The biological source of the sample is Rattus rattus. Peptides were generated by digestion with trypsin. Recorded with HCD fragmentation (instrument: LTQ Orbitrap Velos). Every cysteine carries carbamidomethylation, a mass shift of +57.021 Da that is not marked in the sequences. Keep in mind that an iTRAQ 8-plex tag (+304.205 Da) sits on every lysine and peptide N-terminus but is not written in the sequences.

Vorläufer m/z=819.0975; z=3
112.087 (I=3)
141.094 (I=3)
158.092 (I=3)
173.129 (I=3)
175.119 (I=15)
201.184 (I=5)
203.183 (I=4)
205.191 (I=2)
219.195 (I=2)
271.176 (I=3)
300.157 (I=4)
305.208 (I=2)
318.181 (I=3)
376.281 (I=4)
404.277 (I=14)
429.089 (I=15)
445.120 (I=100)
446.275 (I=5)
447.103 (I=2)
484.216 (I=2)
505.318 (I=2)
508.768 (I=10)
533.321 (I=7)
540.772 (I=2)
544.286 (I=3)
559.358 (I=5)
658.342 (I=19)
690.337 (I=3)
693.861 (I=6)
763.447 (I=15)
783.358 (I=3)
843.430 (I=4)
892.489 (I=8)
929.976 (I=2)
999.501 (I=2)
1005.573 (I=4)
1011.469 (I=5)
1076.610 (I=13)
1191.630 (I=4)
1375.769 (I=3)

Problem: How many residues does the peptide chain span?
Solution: Residue count: 19.

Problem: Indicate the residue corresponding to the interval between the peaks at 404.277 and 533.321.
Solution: The spacing of 129.044 matches glutamate (E), whose residue mass is 129.043.

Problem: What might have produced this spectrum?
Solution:
* VEM(ox)REDALDALEGFLASLR (99%)

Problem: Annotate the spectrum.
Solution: 763.447: y7 | 175.119: y1 | 404.277: b1 | 1076.610: y10 | 892.489: y8 | 533.321: b2 | 446.275: y4 | 559.358: y5 | 376.281: a1 | 300.157: internal-DAL | 1191.630: y11 | 1005.573: y9 | 158.092: y1-NH3 | 1375.769: y13 | 271.176: y2-NH3 | 690.337: b9++ | 318.181: internal-GFL | 112.087: imm(R-NH3) | 540.772: b6++ | 505.318: a2 | 305.208: whole tag

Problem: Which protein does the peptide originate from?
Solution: Nesprin-2 (Syne2, A0A8I5ZNW6, Rattus norvegicus), residues 1323 to 1341 (not unique: other genes encoding it, 1).

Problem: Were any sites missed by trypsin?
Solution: missed=1; after R4.